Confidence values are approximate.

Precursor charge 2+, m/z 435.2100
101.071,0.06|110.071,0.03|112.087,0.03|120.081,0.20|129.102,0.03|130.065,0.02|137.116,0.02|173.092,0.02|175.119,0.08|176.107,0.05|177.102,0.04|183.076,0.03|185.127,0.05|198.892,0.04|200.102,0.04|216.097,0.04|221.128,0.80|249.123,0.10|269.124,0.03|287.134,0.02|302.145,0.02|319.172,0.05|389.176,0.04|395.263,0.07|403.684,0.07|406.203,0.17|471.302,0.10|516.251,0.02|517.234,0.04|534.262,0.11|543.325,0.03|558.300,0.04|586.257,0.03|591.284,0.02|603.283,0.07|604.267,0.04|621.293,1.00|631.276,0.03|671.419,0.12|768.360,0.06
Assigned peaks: 175.12 is y1 | 319.17 is y3 | 406.20 is y4 | 534.26 is y5 | 621.29 is y6 | 768.36 is y7 | 249.12 is b2 | 302.15 is y3-NH3 | 389.18 is y4-NH3 | 516.25 is y5-H2O | 517.23 is y5-NH3 | 603.28 is y6-H2O | 604.27 is y6-NH3 | 221.13 is a2 | 216.10 is internal SQ | 101.07 is imm. Q | 112.09 is imm. R-NH3 | 120.08 is imm. F
Peptide call: TFSQSGSR (prob. 0.99)
Mods: none | Elemental formula: C35H56N12O14 | Mass error: +1.8 ppm | Matched intensity: 76% | Cleavages seen: 6 of 7 | From protein: Zinc finger protein 410 (ZNF410, Q86VK4) | Species: Homo sapiens | Precursor neutral mass: 868.405 Da

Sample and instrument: Origin (species): Homo sapiens. The sample: strain: HEK293; material: cells; extract: total proteome; method: SILAC labelling; fraction: 02. For digestion, trypsin was used. Acquired with HCD fragmentation.